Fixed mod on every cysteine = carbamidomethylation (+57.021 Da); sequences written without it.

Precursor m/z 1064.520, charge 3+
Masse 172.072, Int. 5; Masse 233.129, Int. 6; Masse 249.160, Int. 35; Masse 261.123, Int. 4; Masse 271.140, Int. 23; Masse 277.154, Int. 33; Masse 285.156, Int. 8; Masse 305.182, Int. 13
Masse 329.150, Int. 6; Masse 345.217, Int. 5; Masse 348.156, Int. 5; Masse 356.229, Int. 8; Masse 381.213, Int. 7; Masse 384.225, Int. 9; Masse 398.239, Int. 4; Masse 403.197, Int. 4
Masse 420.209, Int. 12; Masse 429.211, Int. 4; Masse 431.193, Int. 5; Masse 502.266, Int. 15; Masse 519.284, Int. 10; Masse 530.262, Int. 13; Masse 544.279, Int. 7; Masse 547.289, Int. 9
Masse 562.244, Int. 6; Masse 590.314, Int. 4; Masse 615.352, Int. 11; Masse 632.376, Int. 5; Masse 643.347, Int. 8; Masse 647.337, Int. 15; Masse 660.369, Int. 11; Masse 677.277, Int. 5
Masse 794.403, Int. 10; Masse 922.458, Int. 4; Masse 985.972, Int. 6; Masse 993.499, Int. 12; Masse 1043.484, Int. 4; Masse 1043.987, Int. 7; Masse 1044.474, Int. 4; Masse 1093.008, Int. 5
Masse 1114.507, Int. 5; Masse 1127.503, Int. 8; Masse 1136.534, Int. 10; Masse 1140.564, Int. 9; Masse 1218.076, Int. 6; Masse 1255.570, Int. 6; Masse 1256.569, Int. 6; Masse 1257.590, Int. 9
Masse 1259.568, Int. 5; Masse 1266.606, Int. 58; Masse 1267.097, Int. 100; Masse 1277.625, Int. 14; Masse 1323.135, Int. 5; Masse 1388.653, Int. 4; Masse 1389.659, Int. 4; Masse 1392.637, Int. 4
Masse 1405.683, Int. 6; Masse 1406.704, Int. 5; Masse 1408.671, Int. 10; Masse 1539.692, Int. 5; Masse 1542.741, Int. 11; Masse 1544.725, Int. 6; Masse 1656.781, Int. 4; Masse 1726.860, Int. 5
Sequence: LYVGNLPYSVDDEALHQHFAQFGAVDSAK [99%]
Mods: none
Explained intensity: 78%
Backbone bonds with an ion: 21 of 28
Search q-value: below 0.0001
Fragment assignments: {"305.182": "y3", "420.209": "y4", "590.314": "y6", "647.337": "y7", "794.403": "y8", "922.458": "y9", "993.499": "y10", "1140.564": "y11", "1277.625": "y12", "1405.683": "y13", "1542.741": "y14", "1726.860": "y16", "985.972": "y18++", "1043.484": "y19++", "1093.008": "y20++", "1136.534": "y21++", "1218.076": "y22++", "1266.606": "y23++", "1323.135": "y24++", "1408.671": "y26++", "277.154": "b2", "547.289": "b5", "660.369": "b6", "1388.653": "y13-NH3", "1257.590": "y23-H2O++", "530.262": "b5-NH3", "643.347": "b6-NH3", "249.160": "a2", "632.376": "a6", "172.072": "GN internal", "233.129": "PY-CO internal", "261.123": "PY internal", "271.140": "VGN internal", "285.156": "GNL internal", "348.156": "PYS internal", "384.225": "VGNL internal", "677.277": "PYSVDD internal", "1043.987": "y19++ isotope", "1267.097": "y23++ isotope", "1389.659": "y13-NH3 isotope"}

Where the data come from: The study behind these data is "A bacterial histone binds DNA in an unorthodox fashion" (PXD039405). Experimental condition: organism: Bdellovibrio bacteriovorus; material: cells; extract: whole cell extract; method: Q Exactive, HCD, 120 min gradient. Proteins were proteolysed with trypsin. Note that fragmentation was by HCD.